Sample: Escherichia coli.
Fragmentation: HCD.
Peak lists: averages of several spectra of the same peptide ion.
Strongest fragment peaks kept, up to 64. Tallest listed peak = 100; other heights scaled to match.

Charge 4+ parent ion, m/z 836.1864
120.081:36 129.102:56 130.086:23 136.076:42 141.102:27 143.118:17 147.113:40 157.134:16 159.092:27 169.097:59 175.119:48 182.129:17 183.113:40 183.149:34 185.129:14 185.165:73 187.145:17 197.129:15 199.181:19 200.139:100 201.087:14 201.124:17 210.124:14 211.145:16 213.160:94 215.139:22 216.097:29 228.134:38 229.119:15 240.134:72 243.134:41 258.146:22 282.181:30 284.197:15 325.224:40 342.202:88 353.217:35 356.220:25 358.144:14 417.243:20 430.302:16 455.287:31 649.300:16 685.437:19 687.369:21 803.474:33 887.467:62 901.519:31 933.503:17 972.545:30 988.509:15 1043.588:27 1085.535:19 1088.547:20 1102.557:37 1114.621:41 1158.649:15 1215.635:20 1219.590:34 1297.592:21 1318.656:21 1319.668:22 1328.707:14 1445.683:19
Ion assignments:
* 120.081 = immonium F
* 136.076 = immonium Y
* 175.119 = y1
* 200.139 = a2
* 210.124 = b2-H2O
* 228.134 = b2
* 240.134 = int(GVT-H2O)
* 258.146 = int(GVT)
* 685.437 = y6
* 901.519 = y8
* 972.545 = y9
* 1043.588 = y10
* 1114.621 = y11
Interpretation: NLTALYRGVTPVHFDSANDGVAAASEAVNLLR - 60%